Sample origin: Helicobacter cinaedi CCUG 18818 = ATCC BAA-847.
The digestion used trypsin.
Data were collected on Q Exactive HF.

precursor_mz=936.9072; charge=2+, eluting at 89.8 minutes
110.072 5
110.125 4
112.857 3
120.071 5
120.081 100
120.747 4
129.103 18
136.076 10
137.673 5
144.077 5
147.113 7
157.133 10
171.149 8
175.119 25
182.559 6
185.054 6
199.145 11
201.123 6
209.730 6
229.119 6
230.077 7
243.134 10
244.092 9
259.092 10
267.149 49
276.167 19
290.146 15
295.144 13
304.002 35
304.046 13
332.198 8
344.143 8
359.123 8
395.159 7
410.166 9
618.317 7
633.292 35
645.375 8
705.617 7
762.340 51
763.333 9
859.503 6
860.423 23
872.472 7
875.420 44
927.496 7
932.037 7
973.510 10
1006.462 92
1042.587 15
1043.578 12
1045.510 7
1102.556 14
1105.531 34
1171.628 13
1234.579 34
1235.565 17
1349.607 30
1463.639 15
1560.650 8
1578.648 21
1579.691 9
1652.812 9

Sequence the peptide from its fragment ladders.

A precursor at m/z 936.9072 with charge 2+ means a neutral mass of 1871.800 Da.

y ladder, read from the C-terminal end, beginning with water plus a proton (19.018):
y1 175.119: +156.101 = R
y2 276.167: +101.048 = T
y? 633.292: +357.125 = residues not identified by this step
y? 762.340: +129.048 = E
y? 875.420: +113.080 = L/I
y? 1006.462: +131.042 = M
y? 1105.531: +99.069 = V
y? 1234.579: +129.048 = E
y? 1349.607: +115.028 = D
y? 1463.639: +114.032 = N
y? 1578.648: +115.009 = D
From the final y ion to the whole peptide (MH+): 294.16 = residues not identified by this step

The b series is read from the N-terminus and starts from a proton (1.007):
b2 295.144: +294.137 = tentatively F + F
b3 410.166: +115.022 = D

That gives [294.137 Da]DNDEVMLE[357.125 Da]TR; these steps do not settle the rest. L stands for leucine or isoleucine, which have the same mass.

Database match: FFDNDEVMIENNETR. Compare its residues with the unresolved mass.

Gap 294.137 -> FF (294.137)
Gap 357.125 -> NNE (357.128)
The whole peptide comes to 1871.800 Da, against 1871.800 measured.

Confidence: 99%
Peak annotations:
y1 175.119
y2 276.167
y5 633.292
y6 762.340
y7 875.420
y8 1006.462
y9 1105.531
y10 1234.579
y11 1349.607
y12 1463.639
y13 1578.648
b2 295.144
b3 410.166
y13-H2O 1560.650
a2 267.149
internal EV-CO 201.123
internal EV 229.119
internal DN 230.077
internal IE 243.134
internal EN 244.092
internal DEV 344.143
internal NDE 359.123
F immonium 120.081